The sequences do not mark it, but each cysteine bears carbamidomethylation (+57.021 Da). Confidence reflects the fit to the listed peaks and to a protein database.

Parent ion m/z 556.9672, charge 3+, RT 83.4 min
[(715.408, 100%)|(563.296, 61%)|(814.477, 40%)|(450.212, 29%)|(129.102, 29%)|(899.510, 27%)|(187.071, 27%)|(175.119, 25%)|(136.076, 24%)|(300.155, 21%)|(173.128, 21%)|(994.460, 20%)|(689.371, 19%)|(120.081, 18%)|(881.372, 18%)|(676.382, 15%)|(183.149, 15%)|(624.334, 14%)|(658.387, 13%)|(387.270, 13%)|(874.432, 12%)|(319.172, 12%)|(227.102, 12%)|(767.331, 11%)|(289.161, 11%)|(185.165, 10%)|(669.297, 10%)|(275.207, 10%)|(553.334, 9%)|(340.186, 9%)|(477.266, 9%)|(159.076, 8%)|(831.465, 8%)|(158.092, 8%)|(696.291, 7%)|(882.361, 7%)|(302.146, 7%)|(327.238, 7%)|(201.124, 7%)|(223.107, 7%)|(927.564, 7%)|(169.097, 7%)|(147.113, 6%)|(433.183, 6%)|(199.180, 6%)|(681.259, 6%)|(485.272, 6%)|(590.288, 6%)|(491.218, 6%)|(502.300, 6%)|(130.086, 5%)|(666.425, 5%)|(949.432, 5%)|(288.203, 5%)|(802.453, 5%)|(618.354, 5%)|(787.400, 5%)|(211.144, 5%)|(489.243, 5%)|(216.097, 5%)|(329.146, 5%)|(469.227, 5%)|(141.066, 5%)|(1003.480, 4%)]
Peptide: KVVPELESYFSDKK
Est. probability: 99%
Mods: none | Calculated monoisotopic mass: 1667.8770 Da | Precursor mass error: +1.6 ppm | Share of listed intensity explained: 18% | From protein: SmIrV1 protein (Q04702) | Residues: 199-212 | Order not shown by the fragments: K1-V3, P4-E5, S11-D12
Identified fragments:
ion	m/z
y1	147.11
y2	275.21
y4	477.27
y5	624.33
y6	787.40
y7	874.43
y8	1003.48
b3	327.24
b5	553.33
y1-H2O	129.10
y1-NH3	130.09
b2-NH3	211.14
imm. F	120.08
imm. Y	136.08
Further peaks fit a co-eluting peptide: SIEDHNANLIIMGSR (3+), giving y1 175.12, b2 201.12, y3 319.17, y4 450.21, y5 563.30, y6 676.38, b6 696.29, b7 767.33, b8 881.37, b9 994.46

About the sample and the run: Organism of origin: Schistosoma mansoni. The sample: material: male head; time: adult, 45 days after mouse infection; sex: male. enzyme=trypsin.